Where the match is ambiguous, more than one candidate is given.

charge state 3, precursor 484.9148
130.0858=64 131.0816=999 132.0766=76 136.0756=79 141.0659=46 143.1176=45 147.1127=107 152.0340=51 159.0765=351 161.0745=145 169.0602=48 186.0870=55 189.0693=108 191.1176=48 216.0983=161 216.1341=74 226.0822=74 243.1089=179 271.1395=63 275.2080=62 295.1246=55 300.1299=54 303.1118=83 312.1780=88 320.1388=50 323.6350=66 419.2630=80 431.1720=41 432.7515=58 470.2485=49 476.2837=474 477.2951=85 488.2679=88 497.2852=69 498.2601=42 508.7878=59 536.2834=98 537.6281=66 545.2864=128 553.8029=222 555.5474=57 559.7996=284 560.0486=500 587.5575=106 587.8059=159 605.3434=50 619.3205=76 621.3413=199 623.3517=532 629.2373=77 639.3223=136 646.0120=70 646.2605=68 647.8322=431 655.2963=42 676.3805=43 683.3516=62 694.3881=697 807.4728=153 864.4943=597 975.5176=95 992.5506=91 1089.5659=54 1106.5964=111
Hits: {"SAGMNQGLAFGGSKK": "very high, 99%"}
Molecular formula: C61H101N19O20S; Calculated mass: 1451.7191 Da; Precursor error: +2.4 ppm; Bonds covered: 13 of 14; Precursor neutral mass: 1451.723 Da
Annotated peaks: a2 at 131.0816; y7 at 694.3881; y9 at 864.4943; y6 at 623.3517; y5 at 476.2837; y13++ at 647.8322; b2 at 159.0765; y11++ at 553.8029; internal NQ at 243.1089; b3 at 216.0983; y8 at 807.4728; internal GM-CO at 161.0745; y13-NH3++ at 639.3223; y11-NH3++ at 545.2864; y11 at 1106.5964; internal GM at 189.0693; y1 at 147.1127; y10-NH3 at 975.5176; y10 at 992.5506; y10-NH3++ at 488.2679; y6++ at 312.1780; internal GMN at 303.1118; y4 at 419.2630; b7-NH3 at 629.2373; y12++ at 619.3205; internal SK at 216.1341; b7 at 646.2605; y1-NH3 at 130.0858; y2 at 275.2080; y14++ at 683.3516; y9++ at 432.7515; internal QG at 186.0870; internal NQG at 300.1299; y11-NH3 at 1089.5659; y6-H2O at 605.3434; b2-H2O at 141.0659; y7-H2O at 676.3805; internal GMNQ at 431.1720

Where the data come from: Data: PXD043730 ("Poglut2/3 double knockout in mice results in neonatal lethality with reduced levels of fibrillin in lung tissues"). Sample origin: Mus musculus. The peptides result from digestion with trypsin. Note that the data were acquired on Q Exactive with HCD fragmentation.